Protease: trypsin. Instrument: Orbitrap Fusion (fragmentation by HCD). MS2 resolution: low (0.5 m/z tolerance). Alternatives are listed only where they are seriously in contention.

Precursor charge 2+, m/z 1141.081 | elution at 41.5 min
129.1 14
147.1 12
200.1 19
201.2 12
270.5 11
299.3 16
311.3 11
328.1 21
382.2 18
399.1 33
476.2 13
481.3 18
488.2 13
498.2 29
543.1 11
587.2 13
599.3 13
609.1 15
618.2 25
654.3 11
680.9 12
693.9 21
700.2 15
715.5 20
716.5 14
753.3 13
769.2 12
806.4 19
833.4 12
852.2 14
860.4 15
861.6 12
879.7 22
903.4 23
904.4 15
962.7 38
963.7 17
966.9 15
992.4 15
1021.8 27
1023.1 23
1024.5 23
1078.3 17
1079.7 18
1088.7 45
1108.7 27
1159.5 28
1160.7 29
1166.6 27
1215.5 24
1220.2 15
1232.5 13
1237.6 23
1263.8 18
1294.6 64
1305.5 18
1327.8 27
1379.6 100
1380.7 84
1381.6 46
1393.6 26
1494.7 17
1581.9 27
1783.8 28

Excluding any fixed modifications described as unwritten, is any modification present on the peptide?
Negative.

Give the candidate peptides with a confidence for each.
  AQQAVTTSTVGASSSVSTAAESLK | 99%

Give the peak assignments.
mz,ion
147.1,y1
476.2,y4
618.2,y6
806.4,y8
992.4,y10
1166.6,y12
1237.6,y13
1294.6,y14
1393.6,y15
1494.7,y16
1581.9,y17
1783.8,y19
200.1,b2
328.1,b3
399.1,b4
498.2,b5
599.3,b6
700.2,b7
129.1,y1-H2O
382.2,b4-NH3
481.3,b5-NH3
860.4,a9

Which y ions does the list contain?
y1, y4, y6, y8, y10, y12, y13, y14, y15, y16, y17 and y19.

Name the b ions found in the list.
b2, b3, b4, b5, b6 and b7.